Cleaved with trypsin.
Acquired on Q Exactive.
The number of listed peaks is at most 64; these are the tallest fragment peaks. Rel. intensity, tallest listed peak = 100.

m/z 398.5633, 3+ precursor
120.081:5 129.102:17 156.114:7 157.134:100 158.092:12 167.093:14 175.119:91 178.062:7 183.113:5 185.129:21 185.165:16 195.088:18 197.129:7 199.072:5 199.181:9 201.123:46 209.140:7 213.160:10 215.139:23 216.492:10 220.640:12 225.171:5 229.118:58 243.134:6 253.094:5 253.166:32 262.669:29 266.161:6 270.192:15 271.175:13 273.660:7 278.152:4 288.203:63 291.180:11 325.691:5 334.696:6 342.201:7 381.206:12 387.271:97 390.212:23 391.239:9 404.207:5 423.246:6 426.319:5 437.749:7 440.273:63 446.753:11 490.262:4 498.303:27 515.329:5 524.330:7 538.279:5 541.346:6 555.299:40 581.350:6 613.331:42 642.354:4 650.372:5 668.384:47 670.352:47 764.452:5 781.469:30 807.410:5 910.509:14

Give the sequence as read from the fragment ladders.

For precursor m/z 398.5633 and charge 3+: neutral mass 1192.668 Da.

We read the y series from the C-terminus, starting from water plus a proton (19.018):
y1 175.119: +156.101 = R
y2 288.203: +113.084 = L/I
y3 387.271: +99.068 = V
y4 524.330: +137.059 = H
y5 581.350: +57.020 = G
Difference between MH+ and the last y ion: 612.33 = a gap, not read here

We read the b series from the N-terminus, starting from a proton (1.007):
b2 270.192: +269.185 = a gap that fits L/I + R (order open)
b4 498.303: +228.111 = a gap that fits D + L/I, or E + V, or M + P (order open)
b5 613.331: +115.028 = D
b6 670.352: +57.021 = G
b7 807.410: +137.058 = H
Step from the final b ion to the whole peptide (MH+ - H2O): 368.25 = a gap, not read here

From these steps alone: [269.185 Da][228.111 Da]DGHVLR. I and L are not distinguished.

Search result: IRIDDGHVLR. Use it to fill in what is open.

IR weighs 269.185, for the gap of 269.185.
ID weighs 228.111, for the gap of 228.111.
Its calculated mass is 1192.668 Da, and the precursor gives 1192.668.

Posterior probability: 99%
Assigned peaks:
* 158.09 = y1-NH3+
* 167.09 = int(GH-CO)
* 175.12 = y1+
* 185.17 = int(VL-CO)
* 195.09 = int(GH)
* 201.12 = int(ID-CO)
* 213.16 = int(VL)
* 229.12 = int(ID)
* 253.17 = b2-NH3+
* 262.67 = y4++
* 270.19 = b2+
* 271.18 = y2-NH3+
* 288.20 = y2+
* 291.18 = y5++
* 387.27 = y3+
* 404.21 = b7++
* 498.30 = b4+
* 524.33 = y4+
* 581.35 = y5+
* 613.33 = b5+
* 642.35 = a6+
* 670.35 = b6+
* 807.41 = b7+